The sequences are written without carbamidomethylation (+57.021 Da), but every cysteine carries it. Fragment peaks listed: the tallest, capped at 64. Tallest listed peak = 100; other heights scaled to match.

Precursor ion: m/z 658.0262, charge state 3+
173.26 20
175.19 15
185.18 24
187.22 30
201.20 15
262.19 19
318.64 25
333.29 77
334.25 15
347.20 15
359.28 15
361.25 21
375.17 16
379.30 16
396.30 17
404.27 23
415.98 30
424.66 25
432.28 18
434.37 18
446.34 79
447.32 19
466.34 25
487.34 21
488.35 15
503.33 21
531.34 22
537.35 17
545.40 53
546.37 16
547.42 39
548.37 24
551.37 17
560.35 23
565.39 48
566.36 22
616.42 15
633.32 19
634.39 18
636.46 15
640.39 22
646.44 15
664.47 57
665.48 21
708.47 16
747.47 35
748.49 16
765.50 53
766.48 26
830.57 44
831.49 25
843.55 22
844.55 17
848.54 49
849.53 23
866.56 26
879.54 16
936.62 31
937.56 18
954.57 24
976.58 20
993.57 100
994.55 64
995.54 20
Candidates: {"LGAHSVVTTLGGNGYVIGEK": 0.99}
PTMs: none | Precursor error: +7.2 ppm | Backbone bonds with an ion: 12 of 19 | Neutral mass: 1971.057 Da
Annotation:
173.26 20 unassigned
175.19 15 unassigned
185.18 24 unassigned
187.22 30 unassigned
201.20 15 unassigned
262.19 19 unassigned
318.64 25 unassigned
333.29 77 y3
334.25 15 unassigned
347.20 15 unassigned
359.28 15 unassigned
361.25 21 b4-H2O
375.17 16 unassigned
379.30 16 b4
396.30 17 unassigned
404.27 23 unassigned
415.98 30 unassigned
424.66 25 unassigned
432.28 18 unassigned
434.37 18 unassigned
446.34 79 y4
447.32 19 y4 13C
466.34 25 b5
487.34 21 unassigned
488.35 15 unassigned
503.33 21 unassigned
531.34 22 unassigned
537.35 17 a6
545.40 53 y5
546.37 16 y5 13C
547.42 39 b12^2+ or b6-H2O
548.37 24 unassigned
551.37 17 unassigned
560.35 23 unassigned
565.39 48 b6
566.36 22 b6 13C
616.42 15 unassigned
633.32 19 unassigned
634.39 18 unassigned
636.46 15 a7
640.39 22 unassigned
646.44 15 unassigned
664.47 57 b7
665.48 21 b7 13C
708.47 16 y6
747.47 35 b8-H2O or y7-H2O
748.49 16 unassigned
765.50 53 y7 or b8
766.48 26 unassigned
830.57 44 unassigned
831.49 25 unassigned
843.55 22 unassigned
844.55 17 unassigned
848.54 49 b9-H2O
849.53 23 b9-H2O 13C
866.56 26 b9
879.54 16 y8
936.62 31 y9
937.56 18 y9 13C
954.57 24 unassigned
976.58 20 y10-NH3
993.57 100 y10
994.55 64 y10 13C
995.54 20 unassigned

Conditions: Taxonomy: Trypanosoma brucei. Conditions of this sample: strain: procyclic form 29-13; material: mitochondrial extract; extract: streptavidin pulldown of biotinylated proteins; genotype: RESC8-TurboID, RESC14 RNAi. Protein digestion was performed with trypsin. Mass spectrometer Orbitrap Fusion Lumos, fragmentation HCD. Fragments were measured at unit resolution, so match them within 0.5 m/z.